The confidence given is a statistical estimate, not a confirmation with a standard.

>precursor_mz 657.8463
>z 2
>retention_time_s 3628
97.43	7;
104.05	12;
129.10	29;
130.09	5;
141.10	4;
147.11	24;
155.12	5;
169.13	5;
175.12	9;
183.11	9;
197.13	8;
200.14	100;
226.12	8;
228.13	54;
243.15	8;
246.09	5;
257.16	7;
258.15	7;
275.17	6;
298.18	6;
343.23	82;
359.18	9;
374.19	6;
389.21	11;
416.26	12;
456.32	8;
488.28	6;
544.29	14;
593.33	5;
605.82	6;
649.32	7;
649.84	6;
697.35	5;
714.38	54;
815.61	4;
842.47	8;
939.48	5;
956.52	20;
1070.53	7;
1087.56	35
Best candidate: NIMNKPEVNQK
Assignment confidence: 99%
Mods: none | Intensity explained: 69% | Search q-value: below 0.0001 | Protein's organism: Mus musculus | Precursor neutral mass: 1313.678 Da | Order not shown by the fragments: N1-I2, P6-E7
Fragment assignments: {"147.11": "y1", "275.17": "y2", "389.21": "y3", "488.28": "y4", "714.38": "y6", "842.47": "y7", "956.52": "y8", "1087.56": "y9", "544.29": "y9²⁺", "228.13": "b2", "359.18": "b3", "129.10": "y1-H2O", "130.09": "y1-NH3", "257.16": "y2-H2O", "258.15": "y2-NH3", "697.35": "y6-NH3", "939.48": "y8-NH3", "1070.53": "y9-NH3", "200.14": "a2", "243.15": "internal-NK", "246.09": "internal-MN", "374.19": "internal-MNK", "104.05": "Imm-M"}

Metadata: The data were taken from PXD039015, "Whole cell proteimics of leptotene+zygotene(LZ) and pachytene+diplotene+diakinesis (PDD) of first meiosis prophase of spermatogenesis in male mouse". Sample from Mus musculus. The enzyme used for digestion was trypsin. Fragmentation was carried out by HCD, with Q Exactive Plus as the instrument.